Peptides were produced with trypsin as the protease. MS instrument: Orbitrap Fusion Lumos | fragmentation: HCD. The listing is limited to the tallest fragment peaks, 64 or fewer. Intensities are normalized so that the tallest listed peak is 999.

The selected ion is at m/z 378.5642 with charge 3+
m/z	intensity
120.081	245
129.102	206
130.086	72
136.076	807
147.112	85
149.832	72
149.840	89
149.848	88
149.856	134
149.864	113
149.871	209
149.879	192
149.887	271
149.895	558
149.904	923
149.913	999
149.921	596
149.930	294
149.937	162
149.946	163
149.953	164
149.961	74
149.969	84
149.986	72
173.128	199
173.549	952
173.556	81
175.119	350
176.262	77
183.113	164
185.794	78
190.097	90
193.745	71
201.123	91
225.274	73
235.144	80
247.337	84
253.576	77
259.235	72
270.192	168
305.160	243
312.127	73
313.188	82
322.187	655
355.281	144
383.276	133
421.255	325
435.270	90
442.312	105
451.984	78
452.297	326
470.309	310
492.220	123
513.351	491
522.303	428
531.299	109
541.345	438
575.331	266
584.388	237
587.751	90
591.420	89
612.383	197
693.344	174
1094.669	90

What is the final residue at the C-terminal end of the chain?
Arginine, symbol R.

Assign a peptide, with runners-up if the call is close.
1. RLLSAATVFR 99%

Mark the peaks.
y1 = 175.12, y2 = 322.19, y3 = 421.26, y4 = 522.30, b2 = 270.19, b3 = 383.28, b4 = 470.31, b5 = 541.35, b6 = 612.38, y2-NH3 = 305.16, y5-H2O = 575.33, b4-H2O = 452.30, a3 = 355.28, a4 = 442.31, a5 = 513.35, a6 = 584.39, F immonium = 120.08

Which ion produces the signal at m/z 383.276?
For m/z 383.276, the assignment is b3: the first 3 residues (RLL), charge 1+.

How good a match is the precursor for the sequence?
Error in ppm: -0.8 (calculated m/z 378.5645).

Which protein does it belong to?
E3 ubiquitin-protein ligase RNF213 (Rnf213, E9Q555), residues 1934 to 1943.

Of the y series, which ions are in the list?
y1, y2, y3 and y4.